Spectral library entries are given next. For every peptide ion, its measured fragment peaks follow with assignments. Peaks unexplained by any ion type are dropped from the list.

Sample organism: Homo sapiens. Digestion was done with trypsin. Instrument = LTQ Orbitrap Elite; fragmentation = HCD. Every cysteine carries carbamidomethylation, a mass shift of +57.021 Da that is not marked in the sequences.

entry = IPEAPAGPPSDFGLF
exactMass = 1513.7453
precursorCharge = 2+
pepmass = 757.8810
120.080(100%) = F immonium
143.118(13%) = internal GL-28
166.086(24%) = y1
169.097(4%) = internal AP
171.112(8%) = internal GL
211.142(6%) = b2
227.102(6%) = internal PE
279.169(11%) = y2
298.138(12%) = internal PEA
340.189(6%) = b3
397.169(12%) = internal PPSD
411.223(13%) = b4
466.231(7%) = internal PEAPA
507.254(5%) = internal PAGPPS
579.313(11%) = b6
601.256(9%) = internal PPSDFG
636.333(29%) = b7
879.414(6%) = y8
1032.498(30%) = b11
1208.588(5%) = a13
1236.581(21%) = b13
$$$$
Match confidence: very strong, 99%

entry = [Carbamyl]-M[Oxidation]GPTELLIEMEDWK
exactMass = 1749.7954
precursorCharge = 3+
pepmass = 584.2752
129.102(17%) = y1-18
147.114(16%) = y1
155.080(11%) = internal GP
159.092(26%) = W immonium
163.053(15%) = a1
191.048(44%) = b1
215.137(13%) = internal EL-28
243.079(13%) = internal EM-18
243.133(15%) = internal EL
261.090(23%) = internal EM
333.190(100%) = y2
376.117(18%) = internal MED
385.170(20%) = internal GPTE
448.218(27%) = y3
557.199(39%) = b5-18
575.208(22%) = b5
577.256(36%) = y4
688.290(17%) = b6
708.302(64%) = y5
819.334(32%) = y6-18
837.343(86%) = y6
950.422(47%) = y7
1063.501(15%) = y8
$$$$
Match confidence: strong, 85%

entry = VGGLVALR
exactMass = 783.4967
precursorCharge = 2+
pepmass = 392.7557
129.102(23%) = a2
143.118(7%) = internal GL-28
157.097(15%) = b2
171.112(2%) = internal GL
175.118(12%) = y1
214.119(17%) = b3
228.134(6%) = internal GGL
271.175(4%) = y2-17
288.201(3%) = y2
299.207(7%) = a4
327.203(4%) = b4
342.212(4%) = y3-17
359.241(16%) = y3
458.308(33%) = y4
571.394(6%) = y5
628.414(33%) = y6
685.435(100%) = y7
$$$$
Match confidence: very strong, 99%